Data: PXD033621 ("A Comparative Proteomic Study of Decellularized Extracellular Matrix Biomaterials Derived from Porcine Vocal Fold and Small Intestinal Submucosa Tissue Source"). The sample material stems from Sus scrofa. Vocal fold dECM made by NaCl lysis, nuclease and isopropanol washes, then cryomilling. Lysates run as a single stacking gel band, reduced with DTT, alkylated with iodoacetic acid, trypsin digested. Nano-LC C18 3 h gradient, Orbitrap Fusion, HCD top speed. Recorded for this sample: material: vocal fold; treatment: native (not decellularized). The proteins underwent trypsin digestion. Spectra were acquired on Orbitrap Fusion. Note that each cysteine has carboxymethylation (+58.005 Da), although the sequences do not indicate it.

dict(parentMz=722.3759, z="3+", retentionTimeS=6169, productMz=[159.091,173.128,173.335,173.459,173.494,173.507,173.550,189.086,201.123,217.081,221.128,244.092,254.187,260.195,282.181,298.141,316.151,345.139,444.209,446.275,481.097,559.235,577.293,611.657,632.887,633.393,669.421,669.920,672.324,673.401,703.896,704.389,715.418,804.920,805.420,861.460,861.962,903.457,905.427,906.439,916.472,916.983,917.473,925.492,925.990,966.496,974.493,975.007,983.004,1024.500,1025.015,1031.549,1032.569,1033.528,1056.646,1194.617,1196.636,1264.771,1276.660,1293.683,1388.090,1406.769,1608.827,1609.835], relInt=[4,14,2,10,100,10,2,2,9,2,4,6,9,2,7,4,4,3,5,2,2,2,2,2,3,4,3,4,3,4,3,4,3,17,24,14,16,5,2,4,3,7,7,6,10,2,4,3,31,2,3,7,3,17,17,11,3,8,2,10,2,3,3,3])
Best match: VTDQISDIVYKDDLNWLK
Confidence in the match: 0.99
PTMs: none; Error: +0.3 ppm; Share of listed intensity explained: 51%; Bond coverage: 13 of 17; Precursor neutral mass: 2164.106 Da; Order not shown by the fragments: S6-D7, L14-N15, L17-K18
Fragment assignments: 159.091: imm(W), 173.128: a2, 201.123: b2, 260.195: y2, 298.141: b3-H2O, 316.151: b3, 345.139: int(TDQ), 444.209: b4, 446.275: y3, 673.401: y5, 703.896: y11^2+, 804.920: y13^2+, 805.420: y13^2+ M+1, 861.460: y14^2+, 861.962: y14^2+ M+1, 903.457: y7, 916.983: y15-NH3^2+, 925.492: y15^2+, 925.990: y15^2+ M+1, 974.493: y16-NH3^2+, 983.004: y16^2+, 1025.015: y17-NH3^2+, 1031.549: y8, 1033.528: y17^2+, 1194.617: y9, 1276.660: y10-NH3, 1293.683: y10, 1406.769: y11, 1608.827: y13, 1609.835: y13 M+1